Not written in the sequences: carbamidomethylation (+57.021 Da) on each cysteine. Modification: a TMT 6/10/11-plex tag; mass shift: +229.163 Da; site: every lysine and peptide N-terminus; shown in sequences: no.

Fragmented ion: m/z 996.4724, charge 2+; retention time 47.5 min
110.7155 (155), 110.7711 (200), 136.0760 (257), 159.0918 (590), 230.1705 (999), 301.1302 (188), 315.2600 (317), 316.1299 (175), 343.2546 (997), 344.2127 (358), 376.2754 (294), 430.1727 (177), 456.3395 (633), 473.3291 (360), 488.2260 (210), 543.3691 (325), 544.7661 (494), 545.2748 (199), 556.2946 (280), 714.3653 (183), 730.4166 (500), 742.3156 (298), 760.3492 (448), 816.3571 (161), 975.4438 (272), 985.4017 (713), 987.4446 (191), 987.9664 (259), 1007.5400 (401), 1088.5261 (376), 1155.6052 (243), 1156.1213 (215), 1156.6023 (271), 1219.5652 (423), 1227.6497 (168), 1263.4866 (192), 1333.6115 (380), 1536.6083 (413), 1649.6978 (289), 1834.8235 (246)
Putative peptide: LISWYDNEYGYSN[Ammonia-loss]R, 30%
Ions assigned:
110.7155 155 ?
110.7711 200 ?
136.0760 257 imm Y
159.0918 590 imm W
230.1705 999 cleaved tag
301.1302 188 ?
315.2600 317 a1
316.1299 175 ?
343.2546 997 b1
344.2127 358 ?
376.2754 294 ?
430.1727 177 ?
456.3395 633 b2
473.3291 360 ?
488.2260 210 ?
543.3691 325 b3
544.7661 494 ?
545.2748 199 ?
556.2946 280 ?
714.3653 183 ?
730.4166 500 ?
742.3156 298 y6
760.3492 448 ?
816.3571 161 ?
975.4438 272 ?
985.4017 713 y8
987.4446 191 ?
987.9664 259 prec-NH3++
1007.5400 401 b6
1088.5261 376 ?
1155.6052 243 ?
1156.1213 215 ?
1156.6023 271 ?
1219.5652 423 ?
1227.6497 168 ?
1263.4866 192 y10
1333.6115 380 ?
1536.6083 413 y12
1649.6978 289 y13
1834.8235 246 ?

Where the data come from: This one is from Rattus norvegicus. Recorded for this sample: material: adenohypophysis; multiplexed conditions: negative control and GnRH (gonadorelin) treated. Digestion of the proteins employed trypsin. These are HCD spectra acquired on Q Exactive HF.